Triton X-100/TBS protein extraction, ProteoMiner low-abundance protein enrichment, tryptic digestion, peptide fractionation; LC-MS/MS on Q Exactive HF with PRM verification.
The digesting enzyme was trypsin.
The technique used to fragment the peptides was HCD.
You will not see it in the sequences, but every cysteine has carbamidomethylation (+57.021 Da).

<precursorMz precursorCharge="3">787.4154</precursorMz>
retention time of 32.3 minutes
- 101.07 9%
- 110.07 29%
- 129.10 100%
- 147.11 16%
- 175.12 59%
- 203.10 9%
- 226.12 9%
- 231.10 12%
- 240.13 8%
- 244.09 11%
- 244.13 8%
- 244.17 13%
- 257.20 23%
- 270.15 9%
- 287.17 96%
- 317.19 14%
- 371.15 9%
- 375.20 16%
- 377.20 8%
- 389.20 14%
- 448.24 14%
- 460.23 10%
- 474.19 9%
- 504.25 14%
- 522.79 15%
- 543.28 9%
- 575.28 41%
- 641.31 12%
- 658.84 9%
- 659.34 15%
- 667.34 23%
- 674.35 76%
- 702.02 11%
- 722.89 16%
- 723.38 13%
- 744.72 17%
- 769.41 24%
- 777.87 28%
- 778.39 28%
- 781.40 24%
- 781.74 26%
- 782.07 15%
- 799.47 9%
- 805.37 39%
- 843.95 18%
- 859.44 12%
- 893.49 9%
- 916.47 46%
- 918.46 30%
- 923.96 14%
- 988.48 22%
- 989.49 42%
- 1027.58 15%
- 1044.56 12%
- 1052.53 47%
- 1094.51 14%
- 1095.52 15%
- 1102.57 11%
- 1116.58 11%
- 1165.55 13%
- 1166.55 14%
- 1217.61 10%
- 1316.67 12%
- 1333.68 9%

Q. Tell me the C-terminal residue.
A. Arginine [R].

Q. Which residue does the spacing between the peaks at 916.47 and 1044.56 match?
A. A difference of 128.09 is observed; it matches lysine (K), residue mass 128.09.

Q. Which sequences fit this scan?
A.
1. KKKEEGVIDSSDKEIVAEAER (99%)

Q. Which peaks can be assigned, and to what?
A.
129.10	b2^2
674.35	y6
175.12	y1
1052.53	y19^2
916.47	y8
575.28	y5
778.39	b14-H2O^2
781.74	p-NH3^3
781.40	y14^2
667.34	y12^2
257.20	b2
988.48	y18^2
843.95	b15^2
744.72	y20^3
375.20	y3
722.89	b13^2
1027.58	b9
522.79	y9^2
504.25	y4
923.96	y17^2
859.44	y16^2
1044.56	y9
1316.67	b12
1116.58	y20^2
702.02	y19^3
799.47	b7
658.84	b12^2
1333.68	y12
893.49	b16^2
244.13	DK internal